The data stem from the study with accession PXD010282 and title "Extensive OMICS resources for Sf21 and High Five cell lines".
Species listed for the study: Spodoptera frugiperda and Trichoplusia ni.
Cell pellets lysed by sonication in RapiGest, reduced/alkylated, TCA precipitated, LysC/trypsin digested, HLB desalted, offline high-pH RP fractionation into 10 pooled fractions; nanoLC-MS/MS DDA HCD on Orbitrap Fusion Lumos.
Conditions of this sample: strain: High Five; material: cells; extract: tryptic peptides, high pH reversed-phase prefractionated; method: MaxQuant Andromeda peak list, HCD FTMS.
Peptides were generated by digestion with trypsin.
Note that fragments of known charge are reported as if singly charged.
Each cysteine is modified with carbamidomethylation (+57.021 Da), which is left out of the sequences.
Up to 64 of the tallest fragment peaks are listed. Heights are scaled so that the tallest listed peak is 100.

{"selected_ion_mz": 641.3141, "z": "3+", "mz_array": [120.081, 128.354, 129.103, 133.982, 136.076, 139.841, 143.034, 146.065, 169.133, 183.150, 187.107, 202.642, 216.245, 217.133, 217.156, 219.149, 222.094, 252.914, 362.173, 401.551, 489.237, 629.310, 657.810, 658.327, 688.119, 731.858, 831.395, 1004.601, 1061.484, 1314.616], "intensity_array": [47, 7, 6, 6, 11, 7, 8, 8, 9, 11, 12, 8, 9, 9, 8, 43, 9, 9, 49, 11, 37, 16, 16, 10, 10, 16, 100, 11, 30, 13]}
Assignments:
y6: 831.395
b3: 362.173
F immonium: 120.081
a2: 219.149
y8: 1061.484
y10 2+: 629.310
y11 2+: 657.810
y11: 1314.616
Y immonium: 136.076
Candidates:
1. VFDVFGPVTEPHYCVR: good
Modifications: only the fixed ones
Elemental formula: C89H128N22O24S
Error: +0.6 ppm
Explained intensity: 59%
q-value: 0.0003